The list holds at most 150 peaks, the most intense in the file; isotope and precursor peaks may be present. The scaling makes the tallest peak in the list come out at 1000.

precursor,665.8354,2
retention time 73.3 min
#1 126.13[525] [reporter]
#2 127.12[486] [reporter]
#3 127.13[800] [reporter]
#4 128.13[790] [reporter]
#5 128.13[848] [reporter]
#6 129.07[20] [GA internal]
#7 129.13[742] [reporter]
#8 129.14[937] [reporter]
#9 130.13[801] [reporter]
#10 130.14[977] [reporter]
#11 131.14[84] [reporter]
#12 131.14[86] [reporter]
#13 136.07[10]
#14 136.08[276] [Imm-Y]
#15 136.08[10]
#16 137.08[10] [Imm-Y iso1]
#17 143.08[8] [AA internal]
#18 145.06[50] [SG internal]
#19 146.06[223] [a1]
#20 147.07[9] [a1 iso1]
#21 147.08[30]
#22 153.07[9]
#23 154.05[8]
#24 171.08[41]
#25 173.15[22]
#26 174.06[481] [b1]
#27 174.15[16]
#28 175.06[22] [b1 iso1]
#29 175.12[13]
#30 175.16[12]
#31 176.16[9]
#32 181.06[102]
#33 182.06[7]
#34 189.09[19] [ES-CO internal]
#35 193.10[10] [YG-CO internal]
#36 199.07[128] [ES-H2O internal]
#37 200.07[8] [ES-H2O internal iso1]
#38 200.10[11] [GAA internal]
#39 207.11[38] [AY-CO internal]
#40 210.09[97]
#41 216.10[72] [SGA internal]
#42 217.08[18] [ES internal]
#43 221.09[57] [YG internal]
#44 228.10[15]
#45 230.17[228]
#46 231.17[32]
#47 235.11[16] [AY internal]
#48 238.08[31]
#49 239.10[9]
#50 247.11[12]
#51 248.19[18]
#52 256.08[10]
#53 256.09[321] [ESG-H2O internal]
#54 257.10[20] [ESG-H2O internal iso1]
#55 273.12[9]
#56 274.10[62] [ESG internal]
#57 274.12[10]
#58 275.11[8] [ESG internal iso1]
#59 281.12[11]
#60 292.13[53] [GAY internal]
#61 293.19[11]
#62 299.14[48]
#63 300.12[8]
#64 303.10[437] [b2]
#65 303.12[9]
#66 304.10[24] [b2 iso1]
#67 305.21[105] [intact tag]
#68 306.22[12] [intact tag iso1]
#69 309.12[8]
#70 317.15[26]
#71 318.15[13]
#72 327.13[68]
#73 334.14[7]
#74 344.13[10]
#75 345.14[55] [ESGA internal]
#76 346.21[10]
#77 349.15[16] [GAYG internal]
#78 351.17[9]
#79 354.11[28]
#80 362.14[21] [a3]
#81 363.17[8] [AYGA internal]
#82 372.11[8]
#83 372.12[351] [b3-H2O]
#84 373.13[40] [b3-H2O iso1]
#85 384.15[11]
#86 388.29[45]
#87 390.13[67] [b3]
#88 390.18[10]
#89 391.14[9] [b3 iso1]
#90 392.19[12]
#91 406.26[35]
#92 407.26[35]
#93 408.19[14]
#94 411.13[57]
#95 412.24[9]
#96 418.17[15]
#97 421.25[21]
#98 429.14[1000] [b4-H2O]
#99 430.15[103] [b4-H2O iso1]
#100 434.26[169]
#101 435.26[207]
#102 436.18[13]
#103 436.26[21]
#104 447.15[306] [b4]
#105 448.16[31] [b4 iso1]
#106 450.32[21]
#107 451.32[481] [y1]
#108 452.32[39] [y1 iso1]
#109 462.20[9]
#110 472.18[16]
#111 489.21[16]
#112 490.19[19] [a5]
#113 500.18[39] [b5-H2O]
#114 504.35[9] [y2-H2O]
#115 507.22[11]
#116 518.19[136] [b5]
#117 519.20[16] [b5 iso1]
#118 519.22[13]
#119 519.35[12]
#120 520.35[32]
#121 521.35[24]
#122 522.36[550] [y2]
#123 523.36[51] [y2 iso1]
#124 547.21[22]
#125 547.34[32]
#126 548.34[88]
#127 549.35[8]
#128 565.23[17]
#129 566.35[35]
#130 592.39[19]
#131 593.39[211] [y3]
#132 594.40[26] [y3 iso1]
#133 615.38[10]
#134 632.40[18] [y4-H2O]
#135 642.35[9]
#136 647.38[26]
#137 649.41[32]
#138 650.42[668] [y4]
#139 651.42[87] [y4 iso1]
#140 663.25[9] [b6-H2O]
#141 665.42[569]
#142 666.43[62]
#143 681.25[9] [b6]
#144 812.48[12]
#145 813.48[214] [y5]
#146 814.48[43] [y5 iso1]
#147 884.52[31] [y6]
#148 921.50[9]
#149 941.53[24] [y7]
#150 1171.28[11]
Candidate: [Acetyl]-MESGAYGAAK[TMTpro]
Confidence in the match: confident, 99%
Could also be: none in contention
Modifications: acetylation on the N-terminus and a TMTpro tag on K10 | Elemental formula: C51[13C]7H92N12[15N]2O19S | Theoretical neutral mass: 1329.6559 Da | Precursor mass error: +0.2 ppm | Bond coverage: 9 of 9 | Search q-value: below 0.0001 | From protein: Synaptogyrin-2 (SYNGR2, O43760) | Location: 1-10 | Species: Homo sapiens

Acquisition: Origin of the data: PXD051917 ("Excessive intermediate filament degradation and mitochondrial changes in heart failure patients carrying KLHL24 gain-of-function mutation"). Organism of origin: Homo sapiens. Proteins were digested with trypsin. MS instrument: Orbitrap Exploris 480 | fragmentation: HCD.